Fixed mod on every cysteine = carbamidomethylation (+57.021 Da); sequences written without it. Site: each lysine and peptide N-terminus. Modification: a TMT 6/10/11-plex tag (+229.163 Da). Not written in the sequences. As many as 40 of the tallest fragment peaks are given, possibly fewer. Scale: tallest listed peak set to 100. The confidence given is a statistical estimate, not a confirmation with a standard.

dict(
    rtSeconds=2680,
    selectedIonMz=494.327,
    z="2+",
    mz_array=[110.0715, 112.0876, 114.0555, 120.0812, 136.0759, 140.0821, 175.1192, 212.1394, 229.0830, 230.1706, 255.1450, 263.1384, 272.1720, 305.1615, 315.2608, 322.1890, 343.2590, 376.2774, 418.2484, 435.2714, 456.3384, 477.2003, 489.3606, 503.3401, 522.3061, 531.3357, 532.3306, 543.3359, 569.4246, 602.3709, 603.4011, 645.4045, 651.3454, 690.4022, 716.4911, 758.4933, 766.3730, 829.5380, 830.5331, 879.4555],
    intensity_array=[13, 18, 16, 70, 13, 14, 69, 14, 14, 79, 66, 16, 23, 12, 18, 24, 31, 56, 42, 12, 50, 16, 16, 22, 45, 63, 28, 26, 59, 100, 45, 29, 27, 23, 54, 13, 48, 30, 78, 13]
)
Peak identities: 263.14 [y2 +ML], 645.40 [y6], 343.26 [b1 +L], 456.34 [b2 +L], 315.26 [a1], 230.17 [whole tag]
Rank 1: LLGVLML
Match confidence: 0.85
Modifications: only the fixed ones
Share of listed intensity explained: 16%
Cleavages seen: 3 of 6
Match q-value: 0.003

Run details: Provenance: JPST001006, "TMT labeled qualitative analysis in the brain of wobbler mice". Sample organism: Mus musculus. Digestion of the proteins employed trypsin. The mass spectrometer used for acquisition was Q Exactive.